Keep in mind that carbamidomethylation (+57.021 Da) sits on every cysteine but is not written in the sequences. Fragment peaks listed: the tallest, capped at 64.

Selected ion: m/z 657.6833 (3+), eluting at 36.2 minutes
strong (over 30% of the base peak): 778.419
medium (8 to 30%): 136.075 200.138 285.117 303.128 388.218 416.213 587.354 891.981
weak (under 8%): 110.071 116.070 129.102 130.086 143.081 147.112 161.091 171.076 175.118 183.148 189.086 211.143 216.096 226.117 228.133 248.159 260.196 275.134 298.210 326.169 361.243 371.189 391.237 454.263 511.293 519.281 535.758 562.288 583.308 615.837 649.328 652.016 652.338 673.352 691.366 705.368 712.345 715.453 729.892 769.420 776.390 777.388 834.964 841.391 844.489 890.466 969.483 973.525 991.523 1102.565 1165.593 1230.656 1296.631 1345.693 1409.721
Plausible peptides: {"STNIPIDKEEEKPVMLK": 0.99}
Precursor mass error: -5.8 ppm
Share of listed intensity explained: 75%
Protein match: Inositol 1,4,5-trisphosphate-gated calcium channel ITPR1 (ITPR1, Q14643)
Protein's organism: Homo sapiens
Precursor neutral mass: 1970.028 Da
Peak assignments:
- y13++, 778.419
- b3, 303.128
- int NI-CO, 200.138
- y5, 587.354
- b3-H2O, 285.117
- a4, 388.218
- y15++, 891.981
- b4, 416.213
- b2, 189.086
- y1-H2O, 129.102
- y14++, 834.964
- a2, 161.091
- int IP-CO, 183.148
- y13-H2O++, 769.420
- y11++, 673.352
- int PID, 326.169
- b2-H2O, 171.076
- y9, 1102.565
- y1, 147.112
- y3, 391.237
- y11, 1345.693
- a3, 275.134
- y8, 973.525
- y2, 260.196
- y10++, 615.837
- int PIDKE, 583.308
- y1-NH3, 130.086
- int PIDK, 454.263
- y12++, 729.892
- y6, 715.453
- int TN, 216.096
- int IP, 211.143
- int NI, 228.133
- y10, 1230.656
- int PIDKEE, 712.345
- y7, 844.489
- prec-NH3+++, 652.016

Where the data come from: The sample was taken from Homo sapiens. Peptides were fragmented with HCD.